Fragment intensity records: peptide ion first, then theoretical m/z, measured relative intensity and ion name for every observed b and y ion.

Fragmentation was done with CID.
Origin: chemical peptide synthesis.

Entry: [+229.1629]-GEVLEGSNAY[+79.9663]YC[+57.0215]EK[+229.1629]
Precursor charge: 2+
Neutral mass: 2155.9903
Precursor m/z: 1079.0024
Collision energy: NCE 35
mz|Relative intensity|assignment
376.276|0.23|y1
416.234|0.39|b2
505.318|0.10|y2
515.303|0.50|b3
628.387|0.52|b4
665.349|0.21|y3
700.791|0.03|y9++
757.429|0.89|b5
765.313|0.03|y10++
814.451|0.23|b6
821.855|0.03|y11++
828.412|0.38|y4
871.389|0.04|y12++
901.483|0.19|b7
935.910|0.04|y13++
1015.526|1.00|b8
1071.442|0.08|y5
1086.563|0.12|b9
1142.479|0.20|y6
1256.522|0.21|y7
1329.593|0.16|b10
1343.554|0.14|y8
1400.575|0.72|y9
1492.656|0.10|b11
1529.618|0.05|y10
1642.702|0.25|y11
1652.687|0.05|b12
1741.771|0.12|y12
1781.729|0.12|b13
1870.813|0.01|y13
//

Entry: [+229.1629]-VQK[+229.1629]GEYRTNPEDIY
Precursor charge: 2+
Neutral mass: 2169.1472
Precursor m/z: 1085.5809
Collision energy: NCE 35
mz|Relative intensity|assignment
660.395|0.01|b7++
710.919|0.01|b8++
767.941|0.07|b9++
814.555|0.02|b3
871.577|0.01|b4
880.988|0.09|b11++
921.465|0.02|y13++
938.502|1.00|b12++
995.044|0.09|b13++
1000.619|0.08|b5
1007.479|0.04|y8
1170.543|0.06|y9
1356.607|0.02|y11
1534.874|0.01|b9
//

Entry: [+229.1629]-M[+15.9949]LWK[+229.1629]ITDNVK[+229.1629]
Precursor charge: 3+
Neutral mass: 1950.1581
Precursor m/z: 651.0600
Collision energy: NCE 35
mz|Relative intensity|assignment
589.387|1.00|y3
624.383|0.50|b6++
681.896|1.00|b7++
787.987|0.25|y9++
788.452|0.50|b9++
805.462|0.25|y5
//

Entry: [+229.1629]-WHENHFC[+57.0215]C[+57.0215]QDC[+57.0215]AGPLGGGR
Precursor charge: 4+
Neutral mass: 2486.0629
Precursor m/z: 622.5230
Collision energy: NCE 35
mz|Relative intensity|assignment
230.137|0.05|y5++
232.140|0.01|y2
278.664|0.31|y6++
289.162|0.06|y3
307.174|0.17|y7++
311.822|0.01|b5+++
342.693|0.05|y8++
346.183|0.38|y4
398.701|0.01|b4++
414.189|0.02|b7+++
416.250|0.02|b1
422.708|0.08|y9++
459.267|0.15|y5
467.230|0.04|b5++
480.222|0.06|y10++
510.219|0.08|b9+++
540.764|0.05|b6++
544.251|0.04|y11++
548.561|0.30|b10+++
553.308|0.06|b2
556.320|0.63|y6
564.566|0.04|y15+++
601.904|0.44|b11+++
602.580|0.73|y16+++
613.342|0.57|y7
625.583|0.05|b12+++
644.591|0.42|b13+++
645.595|1.00|y17+++
676.942|0.23|b14+++
682.351|0.03|b3
684.379|0.30|y8
691.281|0.02|y18+++
700.795|0.07|b8++
704.282|0.03|y13++
714.636|0.47|b15+++
733.643|0.17|b16+++
752.651|0.05|b17+++
764.824|0.09|b9++
771.658|0.03|b18+++
777.816|0.04|y14++
796.394|0.05|b4
822.338|0.33|b10++
844.409|0.10|y9
846.345|0.04|y15++
902.353|0.17|b11++
903.367|0.09|y16++
937.872|0.52|b12++
959.436|0.03|y10
966.382|0.73|b13++
967.888|0.29|y17++
1014.909|0.01|b14++
1087.495|0.02|y11
//

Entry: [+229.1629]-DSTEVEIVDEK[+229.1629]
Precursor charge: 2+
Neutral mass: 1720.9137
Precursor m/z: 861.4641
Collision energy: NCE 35
mz|Relative intensity|assignment
345.197|0.14|b1
376.276|0.21|y1
432.229|0.07|b2
505.318|1.00|y2
533.277|0.09|b3
620.345|0.30|y3
662.319|0.48|b4
719.414|0.28|y4
761.388|0.36|b5
832.498|0.30|y5
890.430|0.54|b6
961.540|0.24|y6
1003.515|0.30|b7
1060.609|0.24|y7
1102.583|0.25|b8
1189.651|0.09|y8
1217.610|0.80|b9
1290.699|0.07|y9
1346.652|0.15|b10
1377.731|0.17|y10
//

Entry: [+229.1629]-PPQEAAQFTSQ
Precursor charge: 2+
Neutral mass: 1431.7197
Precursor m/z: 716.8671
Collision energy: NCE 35
mz|Relative intensity|assignment
234.108|0.30|y2
335.156|0.28|y3
482.225|0.58|y4
552.334|0.16|b3
610.283|0.52|y5
681.377|0.44|b4
752.357|0.44|y7
823.451|0.66|b6
881.400|0.08|y8
951.510|1.00|b7
1098.578|0.76|b8
1199.626|0.76|b9
1286.658|0.34|b10
//

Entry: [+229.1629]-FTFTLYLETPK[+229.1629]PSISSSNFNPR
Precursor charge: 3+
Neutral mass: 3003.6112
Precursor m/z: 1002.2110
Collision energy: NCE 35
mz|Relative intensity|assignment
377.239|0.17|b1
386.215|0.11|y3
411.199|0.02|y7++
478.286|0.11|b2
533.283|0.02|y4
603.299|0.02|y11++
625.355|0.13|b3
647.326|0.04|y5
726.402|0.28|b4
734.358|0.06|y6
781.928|0.08|y12++
821.390|0.28|y7
830.454|0.96|y13++
839.486|0.66|b5
880.978|0.75|y14++
900.521|0.60|b11++
908.422|0.25|y8
945.500|0.21|y15++
949.047|0.32|b12++
992.563|0.11|b13++
1021.506|0.08|y9
1049.105|0.15|b14++
1083.573|0.32|y17++
1092.621|0.08|b15++
1108.538|0.06|y10
1115.634|0.28|b7
1136.137|0.04|b16++
1140.115|0.21|y18++
1179.653|0.04|b17++
1190.639|0.23|y19++
1205.591|1.00|y11
1236.675|0.06|b18++
1244.676|0.55|b8
1264.173|0.11|y20++
1310.209|0.11|b19++
1314.697|0.47|y21++
1345.724|0.34|b9
1367.231|0.28|b20++
1415.757|0.23|b21++
1442.777|0.02|b10
1562.849|0.04|y12
1659.902|0.30|y13
1760.949|0.09|y14
1800.035|0.02|b11
1889.992|0.06|y15
//

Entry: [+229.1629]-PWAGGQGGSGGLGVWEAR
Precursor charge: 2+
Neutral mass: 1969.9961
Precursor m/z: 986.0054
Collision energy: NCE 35
mz|Relative intensity|assignment
327.223|0.01|b1
375.199|0.05|y3
513.302|0.59|b2
544.778|0.16|y11++
561.278|0.20|y4
573.289|0.02|y12++
584.339|0.53|b3
641.361|0.28|b4
660.346|0.07|y5
694.339|0.01|y15++
698.382|0.20|b5
717.368|0.27|y6
729.858|0.02|y16++
822.898|0.02|y17++
826.441|0.49|b6
830.452|0.08|y7
883.462|0.23|b7
887.473|0.18|y8
940.484|0.27|b8
944.495|0.27|y9
1027.516|0.18|b9
1031.527|0.16|y10
1084.537|0.11|b10
1088.548|0.25|y11
1141.559|0.23|b11
1145.570|0.58|y12
1254.643|0.33|b12
1273.628|0.13|y13
1311.664|0.23|b13
1330.650|0.29|y14
1387.671|1.00|y15
1410.733|0.45|b14
1458.708|0.57|y16
1596.812|0.13|b15
1644.788|0.14|y17
1725.855|0.35|b16
1796.892|0.22|b17
//

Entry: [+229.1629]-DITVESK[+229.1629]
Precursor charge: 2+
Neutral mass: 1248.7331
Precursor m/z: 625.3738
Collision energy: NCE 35
mz|Relative intensity|assignment
345.197|1.00|b1
346.213|0.07|y4++
376.276|0.21|y1
458.281|0.49|b2
463.308|0.91|y2
559.329|0.48|b3
592.350|0.72|y3
658.397|0.36|b4
691.419|0.47|y4
787.440|0.75|b5
792.466|1.00|y5
874.472|0.15|b6
905.551|0.73|y6
//

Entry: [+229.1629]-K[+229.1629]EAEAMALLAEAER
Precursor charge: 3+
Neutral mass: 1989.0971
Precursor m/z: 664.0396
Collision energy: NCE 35
mz|Relative intensity|assignment
294.218|0.03|b1++
304.162|0.01|y2
344.685|0.07|y6++
358.739|0.15|b2++
375.199|0.13|y3
394.258|0.08|b3++
458.779|0.40|b4++
494.297|0.25|b5++
504.241|0.06|y4
559.818|0.37|b6++
575.278|0.23|y5
587.428|0.03|b1
595.336|1.00|b7++
637.824|0.04|y12++
651.878|0.54|b8++
688.362|0.21|y6
708.420|0.38|b9++
716.471|0.01|b2
743.939|0.11|b10++
787.508|0.01|b3
801.446|0.16|y7
808.460|0.21|b11++
843.979|0.07|b12++
872.484|0.18|y8
908.500|0.12|b13++
916.550|0.33|b4
987.588|0.03|b5
1003.524|0.08|y9
1074.561|0.11|y10
1118.628|0.02|b6
1189.665|0.03|b7
1203.604|0.03|y11
1274.641|0.04|y12
1302.749|0.01|b8
1403.683|0.01|y13
//

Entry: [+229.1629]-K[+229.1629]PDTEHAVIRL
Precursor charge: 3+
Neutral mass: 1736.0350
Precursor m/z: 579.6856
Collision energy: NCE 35
mz|Relative intensity|assignment
294.218|0.11|b1++
354.729|0.03|y6++
400.258|1.00|b3++
450.781|0.03|b4++
469.775|0.02|y8++
500.355|0.04|y4
515.303|0.23|b5++
527.288|0.05|y9++
571.393|0.08|y5
583.832|0.05|b6++
587.428|0.05|b1
619.351|0.08|b7++
668.885|0.11|b8++
708.452|0.10|y6
725.427|0.05|b9++
799.508|0.03|b3
837.494|0.02|y7
938.542|0.24|y8
1029.598|0.01|b5
1150.621|0.07|y10
//